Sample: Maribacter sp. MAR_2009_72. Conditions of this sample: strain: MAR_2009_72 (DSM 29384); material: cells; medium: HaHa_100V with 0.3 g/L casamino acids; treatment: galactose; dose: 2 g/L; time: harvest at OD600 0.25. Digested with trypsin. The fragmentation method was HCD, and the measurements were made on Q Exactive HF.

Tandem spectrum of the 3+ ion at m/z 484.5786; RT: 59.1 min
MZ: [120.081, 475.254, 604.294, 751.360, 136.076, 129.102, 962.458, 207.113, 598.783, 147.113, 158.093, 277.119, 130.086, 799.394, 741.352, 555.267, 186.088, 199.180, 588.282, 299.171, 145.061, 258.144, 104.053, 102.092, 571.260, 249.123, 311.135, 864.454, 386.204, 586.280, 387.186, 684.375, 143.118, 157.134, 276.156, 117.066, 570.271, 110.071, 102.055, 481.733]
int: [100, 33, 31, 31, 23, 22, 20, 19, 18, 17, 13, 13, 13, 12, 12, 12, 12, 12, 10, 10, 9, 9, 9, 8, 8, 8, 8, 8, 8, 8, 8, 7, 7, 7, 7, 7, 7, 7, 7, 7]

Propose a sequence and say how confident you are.
NAISMALFEAQEK [probable]; alternatively NAISMAIFEAQEK [outside chance]

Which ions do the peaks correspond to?
  102.055 imm(E)
  104.053 imm(M)
  120.081 imm(F)
  129.102 y1-H2O
  130.086 y1-NH3
  147.113 y1
  158.093 a2
  186.088 b2
  249.123 internal FE-CO
  258.144 y2-H2O
  276.156 y2
  277.119 internal FE
  299.171 b3
  386.204 b4
  387.186 y3-NH3
  475.254 y4
  570.271 b6-H2O
  571.260 b6-NH3
  586.280 y5-H2O
  588.282 b6
  604.294 y5
  751.360 y6
  864.454 y7

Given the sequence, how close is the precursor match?
With a calculated m/z of 484.5781, the error comes to +0.9 ppm.

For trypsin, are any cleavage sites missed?
No site was missed.

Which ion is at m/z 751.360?
m/z 751.360 is labelled y6, which refers to the last 6 residues (FEAQEK), charge 1+.

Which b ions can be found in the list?
b2, b3, b4 and b6.